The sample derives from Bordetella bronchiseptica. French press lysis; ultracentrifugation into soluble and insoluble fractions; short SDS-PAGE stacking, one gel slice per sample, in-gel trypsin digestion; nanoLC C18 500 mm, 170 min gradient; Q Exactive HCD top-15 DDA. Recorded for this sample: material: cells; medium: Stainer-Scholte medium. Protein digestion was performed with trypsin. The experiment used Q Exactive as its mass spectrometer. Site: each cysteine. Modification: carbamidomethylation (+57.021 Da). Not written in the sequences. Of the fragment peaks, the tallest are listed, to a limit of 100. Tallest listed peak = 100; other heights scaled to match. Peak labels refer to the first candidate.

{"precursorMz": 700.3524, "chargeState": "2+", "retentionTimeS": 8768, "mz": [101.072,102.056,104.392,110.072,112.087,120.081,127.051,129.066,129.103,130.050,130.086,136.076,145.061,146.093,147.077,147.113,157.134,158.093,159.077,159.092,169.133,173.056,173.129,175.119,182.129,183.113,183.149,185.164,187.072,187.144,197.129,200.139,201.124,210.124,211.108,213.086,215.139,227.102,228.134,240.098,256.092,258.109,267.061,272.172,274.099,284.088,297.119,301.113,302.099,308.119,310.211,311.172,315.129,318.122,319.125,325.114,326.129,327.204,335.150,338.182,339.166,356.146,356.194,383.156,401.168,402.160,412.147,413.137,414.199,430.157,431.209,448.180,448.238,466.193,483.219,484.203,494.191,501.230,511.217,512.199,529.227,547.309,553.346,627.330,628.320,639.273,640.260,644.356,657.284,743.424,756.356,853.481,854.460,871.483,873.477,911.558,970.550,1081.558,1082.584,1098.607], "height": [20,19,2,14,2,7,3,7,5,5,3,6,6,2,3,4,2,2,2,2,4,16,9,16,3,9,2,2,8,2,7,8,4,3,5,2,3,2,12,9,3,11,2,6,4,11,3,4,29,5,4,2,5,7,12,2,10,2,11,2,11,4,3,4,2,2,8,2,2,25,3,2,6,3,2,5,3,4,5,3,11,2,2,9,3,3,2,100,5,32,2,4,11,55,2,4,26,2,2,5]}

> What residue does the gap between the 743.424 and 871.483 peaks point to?
The spacing of 128.059 matches glutamine (Q), whose residue mass is 128.059.

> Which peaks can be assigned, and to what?
Imm-Q (101.072) | Imm-E (102.056) | Imm-R-NH3 (112.087) | a2 (145.061) | y1-NH3 (158.093) | int GE-CO (159.077) | int VP-CO (169.133) | b2 (173.056) | y1 (175.119) | int GE (187.072) | int VP (197.129) | int QV-CO (200.139) | int QV (228.134) | int EQ-H2O (240.098) | int EQ (258.109) | b3-H2O (284.088) | int GEQ-H2O (297.119) | b3 (302.099) | int PVI (310.211) | int GEQ (315.129) | y2-NH3 (318.122) | int VQV (327.204) | y2 (335.150) | int QVQ (356.194) | a4 (402.160) | b4-H2O (412.147) | int GEQV (414.199) | b4 (430.157) | y3-NH3 (431.209) | y3 (448.238) | a5 (501.230) | b5-H2O (511.217) | b5-NH3 (512.199) | b5 (529.227) | y5-NH3 (627.330) | b6-H2O (639.273) | b6-NH3 (640.260) | y5 (644.356) | b6 (657.284) | y6 (743.424) | b7 (756.356) | y7-NH3 (854.460) | y7 (871.483) | y8 (970.550) | y9 (1098.607)

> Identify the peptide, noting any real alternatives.
DGEQVQVPVICR (0.99)

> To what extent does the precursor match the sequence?
The theoretical m/z is 700.3536, which gives an error of -1.6 ppm.

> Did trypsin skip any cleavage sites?
None present.

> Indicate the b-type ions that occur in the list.
b2, b3, b4, b5, b6 and b7.

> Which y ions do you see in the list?
y1, y2, y3, y5, y6, y7, y8 and y9.